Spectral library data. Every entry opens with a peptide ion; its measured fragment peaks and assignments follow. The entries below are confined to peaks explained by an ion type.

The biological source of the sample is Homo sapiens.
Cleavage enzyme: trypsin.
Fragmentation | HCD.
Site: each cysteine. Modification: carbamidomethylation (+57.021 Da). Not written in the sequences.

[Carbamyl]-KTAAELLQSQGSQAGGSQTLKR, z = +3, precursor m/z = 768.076
172.108 61 b1
173.091 52 int. TA
175.119 382 y1
198.087 84 int. QS-H2O
201.086 52 int. AE
216.097 223 int. QS
242.149 225 int. LQ
255.145 71 b2-H2O
303.214 82 y2
314.170 63 int. AEL
327.166 56 b3-NH3
373.173 73 int. TAAE
385.211 52 int. AAEL
416.298 82 y3
423.741 52 y8++
459.262 77 y9++
484.258 56 b9-H2O++
514.779 101 y10-NH3++
640.334 102 b6-NH3
657.362 59 b6
702.862 73 y14++
703.366 90 y14++ isotope
732.435 58 y6
758.382 98 y15-NH3++
789.457 258 y7
846.478 999 y8
879.969 67 y17++
917.516 702 y9
1028.548 90 y10-NH3
1045.564 215 y10
1189.620 321 y12
1404.716 115 y14
Match probability: 99%

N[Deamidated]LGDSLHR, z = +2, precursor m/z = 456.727
110.071 55 imm. H
158.092 17 y1-NH3
171.112 13 int. LG
175.118 208 y1
201.122 999 a2
211.107 12 b2-H2O
229.117 112 b2
256.649 30 y4++
258.143 14 a3
260.086 12 int. GDS
268.128 12 b3-H2O
286.139 25 b3
294.166 18 y2-H2O
295.149 22 y2-NH3
312.176 103 y2
314.164 12 y5++
333.667 12 y6-H2O++
338.181 15 int. SLH
342.673 57 y6++
399.214 40 y7++
401.164 13 b4
425.259 66 y3
494.285 12 y4-H2O
495.267 18 y4-NH3
512.291 462 y4
627.318 111 y5
666.327 32 y6-H2O
667.318 41 y6-NH3
684.338 678 y6
797.420 20 y7
Match probability: 99%

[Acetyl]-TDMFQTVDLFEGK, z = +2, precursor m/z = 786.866
120.081 279 imm. F
129.102 182 y1-H2O
130.086 62 y1-NH3
147.113 108 y1
186.124 69 y2-H2O
187.107 57 y2-NH3
201.123 78 int. TV
204.134 563 y2
212.103 55 int. QT-H2O
215.102 252 int. VD
229.118 52 int. DL
230.113 52 int. QT
261.160 48 int. LF
276.134 114 int. FQ
277.119 105 int. FE
315.166 364 y3-H2O
316.150 161 y3-NH3
328.187 52 int. VDL
333.177 358 y3
359.172 48 int. FQT-H2O
376.187 60 int. DLF
377.184 59 int. FQT
390.133 999 b3
429.235 66 int. TVDL
444.210 69 int. QTVD
480.245 451 y4
505.230 53 int. DLFE
509.206 126 a4
537.201 120 b4
576.306 54 y5-NH3
593.330 311 y5
665.262 59 b5
690.349 47 y6-H2O
708.356 318 y6
748.294 93 b6-H2O
807.426 143 y7
890.469 52 y8-H2O
908.471 416 y8
1018.522 119 y9-H2O
1019.503 172 y9-NH3
1036.532 132 y9
1183.597 205 y10
Match probability: 99%